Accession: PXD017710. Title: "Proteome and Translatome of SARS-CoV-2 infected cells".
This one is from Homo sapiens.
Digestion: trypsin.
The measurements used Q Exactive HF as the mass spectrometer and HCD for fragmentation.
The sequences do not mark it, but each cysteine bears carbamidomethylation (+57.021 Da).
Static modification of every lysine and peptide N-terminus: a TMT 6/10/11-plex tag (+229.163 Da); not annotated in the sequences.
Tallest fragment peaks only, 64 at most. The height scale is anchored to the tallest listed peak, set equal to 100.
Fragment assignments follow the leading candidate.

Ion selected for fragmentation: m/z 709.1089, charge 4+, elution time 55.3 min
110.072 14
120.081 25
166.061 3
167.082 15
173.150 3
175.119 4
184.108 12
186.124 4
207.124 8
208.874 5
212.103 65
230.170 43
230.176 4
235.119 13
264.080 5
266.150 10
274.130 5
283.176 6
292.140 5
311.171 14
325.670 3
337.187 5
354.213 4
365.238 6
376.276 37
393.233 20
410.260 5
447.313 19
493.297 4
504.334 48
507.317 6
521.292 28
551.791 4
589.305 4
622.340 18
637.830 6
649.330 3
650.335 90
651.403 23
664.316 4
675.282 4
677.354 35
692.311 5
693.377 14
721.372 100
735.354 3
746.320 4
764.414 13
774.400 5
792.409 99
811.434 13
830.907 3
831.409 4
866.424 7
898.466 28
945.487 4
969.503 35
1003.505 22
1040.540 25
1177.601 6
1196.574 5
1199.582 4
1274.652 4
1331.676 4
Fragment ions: 376.276 y1 +K | 447.313 y2 +A | 504.334 y3 +G | 651.403 y4 +F | 811.434 y5 +C | 898.466 y6 +S | 969.503 y7 +A | 1040.540 y8 +A | 1177.601 y9 +H | 589.305 y9²⁺ | 1274.652 y10 +P | 637.830 y10²⁺ | 1331.676 y11 +G | 830.907 y14²⁺ +NNT | 866.424 y15²⁺ +A | 393.233 b1 +Y | 521.292 b2 +Q | 650.335 b3 +E | 721.372 b4 +A | 792.409 b5 +A | 1003.505 b7 +PN | 774.400 b5-H2O | 365.238 a1 | 493.297 a2 | 622.340 a3 | 693.377 a4 | 764.414 a5 | 184.108 int PN-CO | 207.124 int PH-CO | 212.103 int PN | 235.119 int PH | 292.140 int GPH | 311.171 int PNV | 110.072 H immonium | 120.081 F immonium | 230.170 intact tag | 831.409 y14²⁺ M+1
Best hit: YQEAAPNVANNTGPHAASCFGAK
Estimated probability: 0.99
Calculated mass: 2832.4019 Da; Precursor mass error: +1.6 ppm; Share of listed intensity explained: 85%; Bonds covered: 19 of 22; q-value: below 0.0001; Protein's organism: Homo sapiens; Measured neutral mass: 2832.406 Da